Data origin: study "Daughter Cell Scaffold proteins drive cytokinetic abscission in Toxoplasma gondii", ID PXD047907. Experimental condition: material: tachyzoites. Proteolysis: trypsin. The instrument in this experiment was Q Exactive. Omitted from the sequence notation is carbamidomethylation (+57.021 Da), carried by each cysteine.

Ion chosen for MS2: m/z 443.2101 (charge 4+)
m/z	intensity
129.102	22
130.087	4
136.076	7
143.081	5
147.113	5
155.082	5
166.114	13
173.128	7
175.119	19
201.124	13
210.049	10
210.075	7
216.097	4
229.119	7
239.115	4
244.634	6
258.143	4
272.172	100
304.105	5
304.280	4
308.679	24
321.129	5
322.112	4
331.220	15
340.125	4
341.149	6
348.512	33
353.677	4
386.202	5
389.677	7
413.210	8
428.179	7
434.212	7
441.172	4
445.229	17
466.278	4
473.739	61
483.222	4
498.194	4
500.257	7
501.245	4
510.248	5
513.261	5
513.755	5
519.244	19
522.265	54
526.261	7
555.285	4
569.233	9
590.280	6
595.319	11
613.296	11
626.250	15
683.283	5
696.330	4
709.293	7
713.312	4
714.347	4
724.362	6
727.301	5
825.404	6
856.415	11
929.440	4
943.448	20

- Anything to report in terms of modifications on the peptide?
  No, nothing to report.

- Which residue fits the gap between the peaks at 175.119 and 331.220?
  Subtraction gives 156.101, which matches the residue mass of arginine (R) (156.101).

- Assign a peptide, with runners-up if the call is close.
  DSHTGAGTPGGTDVADRR
Posterior probability: 0.99
Next best: n/a

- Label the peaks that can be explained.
  155.082 is int PG, 166.114 is y2^2, 175.119 is y1, 216.097 is int GGT, 239.115 is int HT, 308.679 is y5^2, 322.112 is b3-H2O, 331.220 is y2, 340.125 is b3, 348.512 is y10^3, 428.179 is int PGGTD, 441.172 is b4, 445.229 is y8^2, 473.739 is y9^2, 498.194 is b5, 500.257 is y4-NH3, 513.261 is y10-H2O^2, 513.755 is y10-NH3^2, 522.265 is y10^2, 569.233 is b6, 626.250 is b7, 709.293 is b8-H2O, 714.347 is y6-NH3, 727.301 is b8, 929.440 is y9-NH3

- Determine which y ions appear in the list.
  y1, y2, y5, y8, y9 and y10.

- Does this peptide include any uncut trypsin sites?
  1 found, after R17.

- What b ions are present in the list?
  b3, b4, b5, b6, b7 and b8.

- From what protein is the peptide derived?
  AP2 domain transcription factor AP2XII-1 (TGGT1_218960, A0A125YNZ7), residues 967 to 984.